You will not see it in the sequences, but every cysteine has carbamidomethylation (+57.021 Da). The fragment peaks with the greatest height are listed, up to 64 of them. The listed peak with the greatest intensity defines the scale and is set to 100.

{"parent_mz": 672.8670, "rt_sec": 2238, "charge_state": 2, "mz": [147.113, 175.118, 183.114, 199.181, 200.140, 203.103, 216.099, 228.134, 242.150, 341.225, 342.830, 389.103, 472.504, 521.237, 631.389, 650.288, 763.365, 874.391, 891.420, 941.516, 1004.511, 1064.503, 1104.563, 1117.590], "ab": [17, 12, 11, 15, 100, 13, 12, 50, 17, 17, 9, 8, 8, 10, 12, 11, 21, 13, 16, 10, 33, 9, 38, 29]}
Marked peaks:
147.113 y1
200.140 a2
228.134 b2
242.150 int(LQ)
341.225 b3
521.237 y4
650.288 y5
763.365 y6
874.391 y7-17
891.420 y7
1004.511 y8
1117.590 y9
Sequence: NIILQIENEMK
ID confidence: near certain
Intensity explained: 68%
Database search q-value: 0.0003

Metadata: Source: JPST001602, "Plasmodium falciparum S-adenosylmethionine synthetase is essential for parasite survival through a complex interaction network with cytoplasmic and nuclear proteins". Sample conditions: organism: Plasmodium falciparum; strain: NF54; extract: streptavidin pull-down of biotinylated proteins; method: nanoLC-MS/MS Orbitrap Exploris 480 DDA positive mode. Protease: trypsin. Dissociation method: HCD.